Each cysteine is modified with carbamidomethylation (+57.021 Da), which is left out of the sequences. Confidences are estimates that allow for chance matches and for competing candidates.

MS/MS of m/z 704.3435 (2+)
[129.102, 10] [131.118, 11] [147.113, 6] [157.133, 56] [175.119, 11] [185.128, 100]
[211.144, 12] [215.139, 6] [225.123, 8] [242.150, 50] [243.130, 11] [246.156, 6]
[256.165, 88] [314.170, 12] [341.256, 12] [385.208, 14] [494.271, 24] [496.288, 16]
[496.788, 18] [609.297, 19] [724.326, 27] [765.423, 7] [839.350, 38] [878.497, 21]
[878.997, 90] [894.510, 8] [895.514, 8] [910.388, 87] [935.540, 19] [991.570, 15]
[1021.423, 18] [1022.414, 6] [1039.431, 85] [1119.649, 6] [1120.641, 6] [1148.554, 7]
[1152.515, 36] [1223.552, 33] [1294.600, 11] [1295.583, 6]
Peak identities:
| m/z | ion |
|---|---|
| 175.12 | y1 |
| 246.16 | y2 |
| 910.39 | y8 |
| 1039.43 | y9 |
| 1152.52 | y10 |
| 1223.55 | y11 |
| 1294.60 | y12 |
| 185.13 | b2 |
| 256.17 | b3 |
| 1021.42 | y9-H2O |
| 1022.41 | y9-NH3 |
| 157.13 | a2 |
| 314.17 | int(ALE) |
| 385.21 | int(AALE) |
Proposed sequence: IAALETDDDAFAR (prob. 99%)
Formula: C60H94N16O23
Error: +3.3 ppm
Matched intensity: 55%
Precursor neutral mass: 1406.672 Da
Order taken from the database: T6-F11

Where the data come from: Derived from Burkholderia sp. H5.7(2011). Recorded for this sample: strain: SRS-46; genome: SAMN08567954; material: cells; treatment: uranyl nitrate; dose: 1000 µM uranium; time: 1 day; medium: 4 M medium with 0.04% yeast extract. Enzymatic digestion was performed using trypsin. The measurements were made on Q Exactive.